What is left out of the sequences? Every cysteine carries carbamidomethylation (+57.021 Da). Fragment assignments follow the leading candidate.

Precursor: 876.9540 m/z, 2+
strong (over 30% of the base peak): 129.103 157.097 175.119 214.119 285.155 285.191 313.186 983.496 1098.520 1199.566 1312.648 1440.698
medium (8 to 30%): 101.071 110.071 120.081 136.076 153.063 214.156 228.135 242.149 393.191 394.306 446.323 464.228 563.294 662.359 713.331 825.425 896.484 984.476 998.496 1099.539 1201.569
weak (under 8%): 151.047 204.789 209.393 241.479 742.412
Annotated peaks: immonium Q 101.07 | a1 129.10 | immonium Y 136.08 | b1 157.10 | y1 175.12 | b2 214.12 | int QL-CO 214.16 | int VQ 228.14 | int QL 242.15 | int GVQ 285.16 | a3 285.19 | b3 313.19 | y3 393.19 | y4 464.23 | y5 563.29 | y6 662.36 | y7 825.43 | y9 983.50 | y10 1098.52 | y11 1199.57 | y12 1312.65 | y13 1440.70
Top hit: [Carbamyl]-IGVQLTDSAYVVASMR [0.99]
Mods: carbamylation on the N-terminus; Chemical formula: C75H125N21O25S; Theoretical neutral mass: 1751.8876 Da; Matched intensity: 83%; Bond coverage: 13 of 15; Precursor neutral mass: 1751.893 Da

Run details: Derived from Homo sapiens. Experimental condition: material: liver tissue; method: LC-MS/MS, Q Exactive HF. Digestion was done with trypsin. Ions fragmented via HCD.